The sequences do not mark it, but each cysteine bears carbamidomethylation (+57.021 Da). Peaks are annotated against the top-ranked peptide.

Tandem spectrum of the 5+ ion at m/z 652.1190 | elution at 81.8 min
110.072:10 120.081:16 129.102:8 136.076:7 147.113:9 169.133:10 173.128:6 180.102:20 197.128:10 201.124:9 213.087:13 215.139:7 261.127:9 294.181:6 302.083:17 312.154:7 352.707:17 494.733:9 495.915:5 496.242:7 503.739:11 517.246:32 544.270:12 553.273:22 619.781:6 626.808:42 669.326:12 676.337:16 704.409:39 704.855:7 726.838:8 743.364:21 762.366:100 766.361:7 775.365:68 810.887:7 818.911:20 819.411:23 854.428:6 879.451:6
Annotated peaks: {"147.113": "y1", "294.181": "y2", "669.326": "y11(2+)", "726.838": "y12(2+)", "775.365": "y13(2+)", "517.246": "y13(3+)", "810.887": "y14(2+)", "503.739": "b9(2+)", "553.273": "b10(2+)", "626.808": "b11(2+)", "676.337": "b12(2+)", "704.855": "b13(2+)", "762.366": "b14(2+)", "818.911": "b15(2+)", "854.428": "b16(2+)", "129.102": "y1-18", "743.364": "y13-64(2+)", "766.361": "y13-18(2+)", "494.733": "b9-18(2+)", "544.270": "b10-18(2+)", "173.128": "int TV-28", "197.128": "int LT-18", "201.124": "int TV", "213.087": "int PD", "215.139": "int LT", "261.127": "int M[+15.9949]L", "312.154": "int PDV", "110.072": "Imm-H", "120.081": "Imm-F", "819.411": "b15(2+) M+1"}
Best hit: RQAEGPEHTVFVGDLAPDVTDHM[+15.9949]LTETFK
Chance of being right: 90%
Mods: oxidation on M23
Precursor mass error: +2.4 ppm
Share of listed intensity explained: 80%
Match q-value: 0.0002
Order not shown by the fragments: R1-T9, V19-T27

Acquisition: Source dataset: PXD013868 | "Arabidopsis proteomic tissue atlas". The origin of the sample is Arabidopsis thaliana. The sample: strain: Columbia-0; genotype: wild type. Peptides were produced with trypsin as the protease. The measurements used Q Exactive HF as the mass spectrometer and HCD for fragmentation.